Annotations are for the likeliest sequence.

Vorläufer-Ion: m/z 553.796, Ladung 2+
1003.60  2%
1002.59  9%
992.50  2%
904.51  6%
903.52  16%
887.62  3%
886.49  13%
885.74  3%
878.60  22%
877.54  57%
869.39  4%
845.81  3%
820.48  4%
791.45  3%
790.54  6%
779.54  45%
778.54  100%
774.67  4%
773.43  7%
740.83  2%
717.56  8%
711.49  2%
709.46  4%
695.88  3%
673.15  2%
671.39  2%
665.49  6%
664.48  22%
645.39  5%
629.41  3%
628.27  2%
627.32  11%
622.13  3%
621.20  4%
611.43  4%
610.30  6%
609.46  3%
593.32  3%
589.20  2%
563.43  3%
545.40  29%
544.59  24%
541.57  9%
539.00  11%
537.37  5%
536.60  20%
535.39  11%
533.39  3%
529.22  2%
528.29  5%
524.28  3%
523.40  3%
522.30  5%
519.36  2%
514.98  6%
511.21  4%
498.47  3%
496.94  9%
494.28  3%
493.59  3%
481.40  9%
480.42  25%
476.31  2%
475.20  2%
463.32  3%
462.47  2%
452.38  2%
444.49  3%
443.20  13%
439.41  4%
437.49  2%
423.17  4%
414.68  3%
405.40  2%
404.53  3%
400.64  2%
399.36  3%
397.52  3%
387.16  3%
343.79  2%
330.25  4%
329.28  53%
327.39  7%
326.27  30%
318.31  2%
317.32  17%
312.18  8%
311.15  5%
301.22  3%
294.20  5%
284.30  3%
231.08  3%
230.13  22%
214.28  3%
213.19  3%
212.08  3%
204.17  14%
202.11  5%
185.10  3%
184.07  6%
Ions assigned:
- 204.17: y2
- 317.32: y3
- 480.42: y4
- 664.48: y6
- 778.54: y7
- 877.54: y8
- 992.50: y9
- 496.94: y9++
- 230.13: b2
- 329.28: b3
- 443.20: b4
- 627.32: b6
- 903.52: b8
- 463.32: y4-NH3
- 212.08: b2-H2O
- 311.15: b3-H2O
- 312.18: b3-NH3
- 610.30: b6-NH3
- 773.43: b7-NH3
- 886.49: b8-NH3
- 202.11: a2
- 301.22: a3
- 481.40: y4 13C
- 628.27: b6 13C
- 665.49: y6 13C
- 779.54: y7 13C
- 878.60: y8 13C
- 887.62: b8-NH3 13C
- 904.51: b8 13C
Best hit: NDVNIAYIGK
How sure: almost certain
Formula: C49H79N13O16
Theoretical neutral mass: 1105.5768 Da
Explained intensity: 59%
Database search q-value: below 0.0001
Neutral mass: 1105.577 Da
Order not fixed by the main ion series: I5-A6, G9-K10

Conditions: Organisms in this study: Bathymodiolus thermophilus and Bathymodiolus azoricus. Sample conditions: material: gill tissue. The peptides come from proteins digested with trypsin. Fragment m/z values are accurate only to about 0.5.